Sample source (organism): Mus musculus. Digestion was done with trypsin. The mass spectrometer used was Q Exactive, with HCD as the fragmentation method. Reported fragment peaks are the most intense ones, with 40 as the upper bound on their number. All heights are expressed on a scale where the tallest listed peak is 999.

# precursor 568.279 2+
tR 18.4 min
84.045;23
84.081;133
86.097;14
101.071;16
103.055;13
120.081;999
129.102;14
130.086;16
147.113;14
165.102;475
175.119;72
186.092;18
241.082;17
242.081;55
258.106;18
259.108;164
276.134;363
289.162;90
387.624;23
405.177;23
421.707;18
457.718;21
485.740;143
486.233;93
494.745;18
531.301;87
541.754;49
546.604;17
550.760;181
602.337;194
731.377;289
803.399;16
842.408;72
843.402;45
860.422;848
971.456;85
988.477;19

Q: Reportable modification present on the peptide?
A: Yes. Modification(s): a diglycine remnant of ubiquitin on K6.

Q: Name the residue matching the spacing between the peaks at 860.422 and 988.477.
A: The gap is 128.055, which matches glutamine (Q), residue mass 128.059.

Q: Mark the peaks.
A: 175.12 -> y1 +R | 289.16 -> y2 +N | 531.30 -> y3 +K(+114.04) | 602.34 -> y4 +A | 731.38 -> y5 +E | 860.42 -> y6 +E | 988.48 -> y7 +Q | 494.75 -> y7 2+ | 276.13 -> b2 +FQ | 405.18 -> b3 +E | 842.41 -> y6-H2O | 843.40 -> y6-NH3 | 421.71 -> y6-H2O 2+ | 971.46 -> y7-NH3 | 485.74 -> y7-H2O 2+ | 486.23 -> y7-NH3 2+ | 259.11 -> b2-NH3 | 258.11 -> internal-QE | 84.05 -> imm(E-H2O) | 101.07 -> imm(Q) | 120.08 -> imm(F)

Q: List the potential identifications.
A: FQEEAK(+114.04)NR (confidence 99%)

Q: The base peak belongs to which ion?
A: At m/z 120.081 the ion is imm(F), which denotes the immonium ion of phenylalanine.